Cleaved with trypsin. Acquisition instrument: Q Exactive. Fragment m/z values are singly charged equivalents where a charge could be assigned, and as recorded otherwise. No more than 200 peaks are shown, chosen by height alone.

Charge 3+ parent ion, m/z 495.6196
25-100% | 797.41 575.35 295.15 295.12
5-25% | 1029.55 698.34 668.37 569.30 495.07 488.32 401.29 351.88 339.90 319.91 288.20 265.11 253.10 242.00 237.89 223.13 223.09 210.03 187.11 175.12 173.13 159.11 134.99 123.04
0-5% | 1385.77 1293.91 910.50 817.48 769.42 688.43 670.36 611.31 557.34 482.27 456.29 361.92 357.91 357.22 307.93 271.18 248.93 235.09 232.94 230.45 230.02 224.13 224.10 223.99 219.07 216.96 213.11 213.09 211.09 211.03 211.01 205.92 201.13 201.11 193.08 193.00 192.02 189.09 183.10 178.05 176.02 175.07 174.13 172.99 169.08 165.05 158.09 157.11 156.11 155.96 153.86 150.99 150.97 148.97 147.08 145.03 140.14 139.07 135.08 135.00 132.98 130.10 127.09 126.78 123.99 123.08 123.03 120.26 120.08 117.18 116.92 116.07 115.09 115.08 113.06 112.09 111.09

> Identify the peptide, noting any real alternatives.
VSIRPDEISSIIR
Estimated probability: 0.99

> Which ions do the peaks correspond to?
175.12: y1; 288.20: y2; 401.29: y3; 488.32: y4; 575.35: y5; 688.43: y6; 817.48: y7; 1029.55: y9; 1385.77: y12; 187.11: b2; 456.29: b4; 668.37: b6; 797.41: b7; 910.50: b8; 157.11: y1-H2O; 158.09: y1-NH3; 271.18: y2-NH3; 557.34: y5-H2O; 159.11: a2; 769.42: a7; 357.22: internal SIR; 482.27: internal IRPD; 112.09: imm. R-NH3

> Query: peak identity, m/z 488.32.
m/z: 488.32 | Ion: y4 | Description: the last 4 residues (SIIR), charge 1+

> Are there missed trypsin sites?
No, none.